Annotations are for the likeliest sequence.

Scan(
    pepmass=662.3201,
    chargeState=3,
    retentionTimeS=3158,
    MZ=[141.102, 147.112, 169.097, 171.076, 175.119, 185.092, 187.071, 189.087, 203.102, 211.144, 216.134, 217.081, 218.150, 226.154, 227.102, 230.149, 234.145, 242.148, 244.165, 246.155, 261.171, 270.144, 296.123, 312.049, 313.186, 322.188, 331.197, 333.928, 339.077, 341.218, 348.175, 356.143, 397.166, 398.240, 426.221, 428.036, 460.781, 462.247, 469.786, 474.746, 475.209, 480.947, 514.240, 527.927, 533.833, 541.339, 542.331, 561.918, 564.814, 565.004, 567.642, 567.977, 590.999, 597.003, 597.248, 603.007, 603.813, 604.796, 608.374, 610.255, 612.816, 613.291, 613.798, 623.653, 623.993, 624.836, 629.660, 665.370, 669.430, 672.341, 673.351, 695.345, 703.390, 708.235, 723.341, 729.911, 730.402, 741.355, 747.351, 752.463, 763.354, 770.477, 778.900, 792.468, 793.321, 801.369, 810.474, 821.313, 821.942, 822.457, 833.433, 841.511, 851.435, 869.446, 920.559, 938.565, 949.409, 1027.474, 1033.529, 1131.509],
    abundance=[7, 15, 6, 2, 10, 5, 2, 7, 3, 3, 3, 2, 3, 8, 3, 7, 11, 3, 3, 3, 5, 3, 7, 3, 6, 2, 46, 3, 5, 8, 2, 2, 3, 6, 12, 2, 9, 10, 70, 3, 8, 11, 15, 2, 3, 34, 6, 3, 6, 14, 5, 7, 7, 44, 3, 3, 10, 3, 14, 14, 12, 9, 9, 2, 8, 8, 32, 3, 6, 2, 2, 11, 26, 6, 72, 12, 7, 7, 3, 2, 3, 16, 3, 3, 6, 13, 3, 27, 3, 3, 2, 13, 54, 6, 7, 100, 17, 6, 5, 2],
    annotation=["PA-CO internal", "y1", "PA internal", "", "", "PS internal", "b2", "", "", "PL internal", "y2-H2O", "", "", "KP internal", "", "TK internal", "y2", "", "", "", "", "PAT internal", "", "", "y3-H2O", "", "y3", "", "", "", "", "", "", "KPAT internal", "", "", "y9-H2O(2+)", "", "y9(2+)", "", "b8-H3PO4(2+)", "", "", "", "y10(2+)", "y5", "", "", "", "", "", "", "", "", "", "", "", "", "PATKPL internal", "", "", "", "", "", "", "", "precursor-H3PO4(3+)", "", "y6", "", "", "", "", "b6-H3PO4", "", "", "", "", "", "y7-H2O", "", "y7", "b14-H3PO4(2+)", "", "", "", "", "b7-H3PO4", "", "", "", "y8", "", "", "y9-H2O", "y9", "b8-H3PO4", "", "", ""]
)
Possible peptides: {"ADS(+79.97)RES(+79.97)LKPATKPLPSK": "99%"}
Calculated mass: 1983.9432 Da
Error: -2.4 ppm
Explained intensity: 47%
Backbone bonds with an ion: 10 of 16
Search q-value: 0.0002
Residues the ladder does not order: A1-D2, S3-L7, P13-L14

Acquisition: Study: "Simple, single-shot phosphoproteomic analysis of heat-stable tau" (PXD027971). Organisms in this study: Macaca mulatta and Rattus norvegicus. Experimental condition: material: dorsolateral prefrontal cortex; time: 25.3 years of age; age group: aged; extract: heat-stable fraction, TiO2 phosphopeptide enrichment. Protease used: trypsin. Instrument of acquisition: Q Exactive.